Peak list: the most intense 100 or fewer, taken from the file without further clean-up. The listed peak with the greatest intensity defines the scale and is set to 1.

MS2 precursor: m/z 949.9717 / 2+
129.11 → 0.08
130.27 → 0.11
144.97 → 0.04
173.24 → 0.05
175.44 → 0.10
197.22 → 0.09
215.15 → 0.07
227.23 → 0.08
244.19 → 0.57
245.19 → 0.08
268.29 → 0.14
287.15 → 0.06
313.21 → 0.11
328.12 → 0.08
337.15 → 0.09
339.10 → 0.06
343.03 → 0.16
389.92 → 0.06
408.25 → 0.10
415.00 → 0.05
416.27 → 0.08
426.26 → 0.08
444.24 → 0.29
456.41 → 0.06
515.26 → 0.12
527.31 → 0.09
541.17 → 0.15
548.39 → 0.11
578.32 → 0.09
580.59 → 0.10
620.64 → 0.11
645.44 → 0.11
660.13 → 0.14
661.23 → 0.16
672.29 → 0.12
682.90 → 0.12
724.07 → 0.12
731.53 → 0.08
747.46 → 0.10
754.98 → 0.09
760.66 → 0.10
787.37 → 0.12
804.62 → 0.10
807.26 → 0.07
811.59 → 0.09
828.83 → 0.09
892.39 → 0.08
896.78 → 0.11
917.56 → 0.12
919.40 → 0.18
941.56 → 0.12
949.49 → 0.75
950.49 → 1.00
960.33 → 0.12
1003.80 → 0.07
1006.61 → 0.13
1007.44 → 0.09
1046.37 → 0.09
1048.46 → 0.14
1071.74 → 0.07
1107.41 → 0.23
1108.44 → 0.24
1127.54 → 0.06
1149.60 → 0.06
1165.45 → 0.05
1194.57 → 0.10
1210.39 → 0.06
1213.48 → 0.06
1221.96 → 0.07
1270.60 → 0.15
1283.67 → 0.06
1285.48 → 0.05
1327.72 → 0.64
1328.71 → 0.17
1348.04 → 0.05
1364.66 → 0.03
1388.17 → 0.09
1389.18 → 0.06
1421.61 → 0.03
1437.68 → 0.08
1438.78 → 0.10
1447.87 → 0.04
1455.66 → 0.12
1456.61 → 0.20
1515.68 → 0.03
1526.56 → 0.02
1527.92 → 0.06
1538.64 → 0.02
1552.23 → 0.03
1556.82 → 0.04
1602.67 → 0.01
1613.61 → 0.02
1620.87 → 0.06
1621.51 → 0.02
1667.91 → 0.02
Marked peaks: 244.19 is y2+ | 919.40 is y9+ | 1006.61 is y10+ | 1107.41 is y11+ | 1270.60 is y12+ | 1327.72 is y13+ | 1613.61 is y16+ | 215.15 is b2+ | 1556.82 is b16+ | 129.11 is y1-H2O+ | 787.37 is y8-NH3+ | 1165.45 is b12-NH3+ | 1538.64 is b16-H2O+ | 416.27 is a5+ | 444.24 is b5+ or y4+ | 1455.66 is y14+ or b15+ | 1007.44 is y10+ 13C | 1328.71 is y13+ 13C
Matches:
1) LTASAQGYTSDSSSVTVPK	secure
Elemental formula: C80H131N21O32
Intensity explained: 27%
Bond coverage: 9 of 18
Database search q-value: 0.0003
Observed mass: 1897.929 Da

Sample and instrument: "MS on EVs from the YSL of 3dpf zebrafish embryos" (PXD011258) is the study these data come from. The biological material was derived from Danio rerio. The study characterises extracellular vesicles (exosomes) in zebrafish using CD63-pHluorin as a marker. EVs from cultured zebrafish fibroblasts were profiled first. Then EVs from dissociated 3 dpf embryos expressing CD63-pHluorin in the yolk syncytial layer were enriched by GFP-trap and compared with a background pull-down from non-expressing control embryos. Sample conditions: material: extracellular vesicles. The sample was digested using trypsin. Instrument: LTQ Orbitrap, HCD. The fragment scans are low resolution (about ±0.5 m/z).